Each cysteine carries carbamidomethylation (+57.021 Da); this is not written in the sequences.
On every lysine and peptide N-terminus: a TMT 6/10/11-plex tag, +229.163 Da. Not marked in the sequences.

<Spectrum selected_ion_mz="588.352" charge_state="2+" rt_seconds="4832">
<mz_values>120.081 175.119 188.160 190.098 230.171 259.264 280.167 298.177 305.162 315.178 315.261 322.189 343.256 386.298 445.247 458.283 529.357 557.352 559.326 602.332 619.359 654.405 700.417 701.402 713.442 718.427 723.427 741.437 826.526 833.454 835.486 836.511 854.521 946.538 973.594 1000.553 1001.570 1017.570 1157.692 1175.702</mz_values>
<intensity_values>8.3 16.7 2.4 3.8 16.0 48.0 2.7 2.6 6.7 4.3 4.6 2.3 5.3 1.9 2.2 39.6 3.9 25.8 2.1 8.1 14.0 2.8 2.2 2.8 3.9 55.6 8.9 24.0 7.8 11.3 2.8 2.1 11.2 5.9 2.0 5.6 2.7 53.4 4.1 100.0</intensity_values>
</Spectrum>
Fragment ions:
y_1: 175.12
y_2: 322.19
y_5: 619.36
y_6: 718.43
y_7: 833.45
b_1: 343.26
b_2: 458.28
b_3: 557.35
b_4: 654.41
b_5: 741.44
b_6: 854.52
y_2-NH3: 305.16
y_5-NH3: 602.33
y_6-H2O: 700.42
y_6-NH3: 701.40
b_5-H2O: 723.43
b_6-H2O: 836.51
a_1: 315.26
a_3: 529.36
a_5: 713.44
a_6: 826.53
parent: 1175.70
internal PSL-H2O: 280.17
internal PSL: 298.18
internal PSLF: 445.25
imm F: 120.08
tag ion: 230.17
Interpretation: LDVPSLFR
Estimated probability: 0.99
Modifications: only the fixed ones | Molecular formula: C52[13C]4H91N12[15N]O14 | Backbone bonds with an ion: 7 of 7 | From protein: Protein-glutamine gamma-glutamyltransferase (tgl, P40746) | Precursor neutral mass: 1174.689 Da

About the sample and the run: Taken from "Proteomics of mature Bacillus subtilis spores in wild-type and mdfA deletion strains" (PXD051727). Organism: Bacillus subtilis PY79. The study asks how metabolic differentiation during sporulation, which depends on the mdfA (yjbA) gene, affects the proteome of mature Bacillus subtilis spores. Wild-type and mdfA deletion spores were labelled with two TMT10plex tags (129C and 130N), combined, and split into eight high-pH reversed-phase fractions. Experimental condition: strain: PY79; material: mature spores; extract: high pH reversed-phase peptide fraction; fraction: 7. Digestion of the proteins employed trypsin. The spectra were recorded on Orbitrap Fusion.